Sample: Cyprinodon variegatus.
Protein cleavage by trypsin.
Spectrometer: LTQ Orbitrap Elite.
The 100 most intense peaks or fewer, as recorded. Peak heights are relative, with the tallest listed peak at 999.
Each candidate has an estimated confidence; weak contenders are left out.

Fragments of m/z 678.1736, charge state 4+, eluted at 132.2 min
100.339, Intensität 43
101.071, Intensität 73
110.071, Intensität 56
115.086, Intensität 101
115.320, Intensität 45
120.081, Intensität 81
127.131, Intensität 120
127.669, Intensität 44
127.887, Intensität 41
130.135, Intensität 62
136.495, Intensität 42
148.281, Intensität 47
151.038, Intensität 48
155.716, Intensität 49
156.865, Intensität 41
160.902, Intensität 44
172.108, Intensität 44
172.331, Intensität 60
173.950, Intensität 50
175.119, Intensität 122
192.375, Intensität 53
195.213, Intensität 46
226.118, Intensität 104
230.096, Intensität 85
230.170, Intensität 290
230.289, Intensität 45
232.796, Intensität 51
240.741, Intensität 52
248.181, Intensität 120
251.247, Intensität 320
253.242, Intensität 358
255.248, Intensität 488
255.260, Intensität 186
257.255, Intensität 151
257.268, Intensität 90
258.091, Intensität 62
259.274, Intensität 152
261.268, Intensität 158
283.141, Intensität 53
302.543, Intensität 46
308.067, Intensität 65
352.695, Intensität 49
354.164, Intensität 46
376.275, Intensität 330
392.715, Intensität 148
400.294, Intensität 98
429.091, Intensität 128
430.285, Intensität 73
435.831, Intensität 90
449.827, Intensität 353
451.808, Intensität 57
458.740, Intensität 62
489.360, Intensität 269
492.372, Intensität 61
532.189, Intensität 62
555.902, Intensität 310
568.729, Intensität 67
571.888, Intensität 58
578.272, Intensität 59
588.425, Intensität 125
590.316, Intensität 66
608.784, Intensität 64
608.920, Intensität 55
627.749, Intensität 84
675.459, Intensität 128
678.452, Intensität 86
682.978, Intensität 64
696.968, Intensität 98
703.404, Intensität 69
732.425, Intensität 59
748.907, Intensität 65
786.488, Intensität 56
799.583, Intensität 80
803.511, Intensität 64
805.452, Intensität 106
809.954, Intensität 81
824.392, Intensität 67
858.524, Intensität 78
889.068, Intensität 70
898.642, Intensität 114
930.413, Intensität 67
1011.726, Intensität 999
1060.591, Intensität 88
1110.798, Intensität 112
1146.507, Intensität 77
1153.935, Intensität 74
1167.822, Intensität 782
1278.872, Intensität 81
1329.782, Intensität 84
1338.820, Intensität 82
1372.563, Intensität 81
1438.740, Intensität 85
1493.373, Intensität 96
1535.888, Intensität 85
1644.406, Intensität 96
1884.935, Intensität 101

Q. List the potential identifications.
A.
  (tmt)-K(tmt)LVVLVGPQVSAPC(cam)QSVLK(tmt) 99%

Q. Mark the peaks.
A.
* 101.071 = imm(Q)
* 127.131 = reporter ion
* 130.135 = reporter ion
* 230.170 = tag ion
* 283.141 = internal GPQ
* 376.275 = y1
* 400.294 = b3^2
* 449.827 = b4^2
* 489.360 = y2
* 555.902 = b6^2
* 588.425 = y3
* 675.459 = y4
* 696.968 = b9^2
* 786.488 = y5-NH3
* 799.583 = b3
* 803.511 = y5
* 898.642 = b4
* 1011.726 = b5
* 1060.591 = y7
* 1110.798 = b6
* 1167.822 = b7